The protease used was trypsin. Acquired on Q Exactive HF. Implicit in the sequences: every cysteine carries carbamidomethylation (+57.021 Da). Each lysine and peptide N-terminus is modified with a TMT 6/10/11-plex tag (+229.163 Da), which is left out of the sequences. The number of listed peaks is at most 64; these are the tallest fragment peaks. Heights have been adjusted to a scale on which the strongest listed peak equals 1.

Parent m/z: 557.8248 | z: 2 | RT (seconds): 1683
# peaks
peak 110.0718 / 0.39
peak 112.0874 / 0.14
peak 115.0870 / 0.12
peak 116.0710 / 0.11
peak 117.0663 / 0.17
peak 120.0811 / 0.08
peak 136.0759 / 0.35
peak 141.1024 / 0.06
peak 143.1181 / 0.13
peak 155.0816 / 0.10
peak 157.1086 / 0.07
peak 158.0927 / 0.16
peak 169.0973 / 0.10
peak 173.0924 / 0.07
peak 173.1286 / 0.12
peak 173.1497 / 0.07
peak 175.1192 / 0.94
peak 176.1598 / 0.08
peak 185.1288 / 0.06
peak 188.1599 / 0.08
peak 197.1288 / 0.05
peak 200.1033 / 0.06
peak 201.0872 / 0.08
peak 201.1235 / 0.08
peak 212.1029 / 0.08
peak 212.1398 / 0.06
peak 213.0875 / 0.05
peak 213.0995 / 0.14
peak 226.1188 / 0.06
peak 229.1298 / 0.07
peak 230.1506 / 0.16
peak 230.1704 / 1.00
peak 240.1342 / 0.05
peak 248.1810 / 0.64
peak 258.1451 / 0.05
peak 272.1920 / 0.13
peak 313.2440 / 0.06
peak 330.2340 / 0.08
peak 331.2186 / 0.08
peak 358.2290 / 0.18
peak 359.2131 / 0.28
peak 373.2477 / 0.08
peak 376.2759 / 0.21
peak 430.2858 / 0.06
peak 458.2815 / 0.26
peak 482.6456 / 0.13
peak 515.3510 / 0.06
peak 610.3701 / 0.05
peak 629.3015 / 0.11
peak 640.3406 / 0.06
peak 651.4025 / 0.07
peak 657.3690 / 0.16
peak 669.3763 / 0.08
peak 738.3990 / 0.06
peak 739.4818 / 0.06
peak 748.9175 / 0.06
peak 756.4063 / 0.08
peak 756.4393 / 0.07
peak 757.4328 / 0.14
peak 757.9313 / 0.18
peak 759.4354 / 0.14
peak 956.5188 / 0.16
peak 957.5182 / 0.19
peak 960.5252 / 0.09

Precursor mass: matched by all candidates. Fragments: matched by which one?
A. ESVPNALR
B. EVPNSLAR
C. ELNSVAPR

B, that is, EVPNSLAR. Per candidate, the matched b and y ions number 4 for A, 7 for B and 3 for C.

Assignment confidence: almost certain
Peaks accounted for: whole tag (230.1704) | y1 (175.1192) | b1 (359.2131) | b2 (458.2815) | y1-NH3 (158.0927) | y6 (657.3690) | imm(R-NH3) (112.0874) | a1 (331.2186) | b4 (669.3763) | b5 (756.4063) | y7 (756.4393) | y2-NH3 (229.1298) | y1-H2O (157.1086) | a2 (430.2858) | b5-H2O (738.3990) | y6-NH3 (640.3406)